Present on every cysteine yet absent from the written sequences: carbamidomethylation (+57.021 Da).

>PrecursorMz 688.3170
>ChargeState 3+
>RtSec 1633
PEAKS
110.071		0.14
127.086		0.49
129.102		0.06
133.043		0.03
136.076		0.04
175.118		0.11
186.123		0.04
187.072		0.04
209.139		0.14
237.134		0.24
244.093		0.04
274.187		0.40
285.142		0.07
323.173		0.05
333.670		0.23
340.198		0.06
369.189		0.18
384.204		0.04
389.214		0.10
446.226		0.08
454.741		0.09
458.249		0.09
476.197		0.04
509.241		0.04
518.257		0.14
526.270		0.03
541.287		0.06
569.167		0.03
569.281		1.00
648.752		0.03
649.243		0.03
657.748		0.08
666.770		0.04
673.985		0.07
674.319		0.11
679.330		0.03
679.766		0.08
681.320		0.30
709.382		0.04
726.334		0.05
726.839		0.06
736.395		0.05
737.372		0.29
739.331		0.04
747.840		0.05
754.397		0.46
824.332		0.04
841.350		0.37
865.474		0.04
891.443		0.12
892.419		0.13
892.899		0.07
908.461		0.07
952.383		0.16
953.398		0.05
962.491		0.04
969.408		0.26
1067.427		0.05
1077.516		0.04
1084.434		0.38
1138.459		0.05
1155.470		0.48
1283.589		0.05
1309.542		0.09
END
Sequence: HVFGQPAK(carb)ADQCYEDVR
Probability correct: 0.90
Also possible: none in contention
PTMs: carbamylation on K8; Chemical formula: C88H131N27O29S; Bond coverage: 14 of 16; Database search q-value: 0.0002; Protein match: Coronin-1A (CORO1A, P31146); Species: Homo sapiens; Measured neutral mass: 2061.929 Da
Identified fragments: 110.071 [imm. H] | 133.043 [imm. C(cam)] | 136.076 [imm. Y] | 175.118 [y1] | 187.072 [internal AD] | 209.139 [a2] | 237.134 [b2] | 244.093 [internal DQ] | 274.187 [y2] | 285.142 [b5++] | 333.670 [b6++] | 340.198 [internal PAK(carb)] | 369.189 [b7++] | 384.204 [b3] | 389.214 [y3] | 446.226 [b8-NH3++] | 454.741 [b8++] | 476.197 [y7-H2O++] | 518.257 [y4] | 541.287 [a5] | 569.281 [b5] | 681.320 [y5] | 737.372 [b7] | 747.840 [y12++] | 824.332 [y6-NH3] | 841.350 [y6] | 891.443 [b8-NH3] | 908.461 [b8] | 952.383 [y7-NH3] | 962.491 [b9-NH3] | 969.408 [y7] | 1077.516 [b10-NH3] | 1084.434 [y8] | 1138.459 [y9-NH3] | 1155.470 [y9] | 1309.542 [y10-NH3]

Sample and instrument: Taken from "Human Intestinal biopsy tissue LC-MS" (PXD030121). The sample was prepared from Homo sapiens. The sample: material: colon biopsy tissue; clinical group: severe ulcerative colitis; treatment: none (no infliximab history). Proteolysis: trypsin. Run on Orbitrap Exploris 480, fragmented with HCD.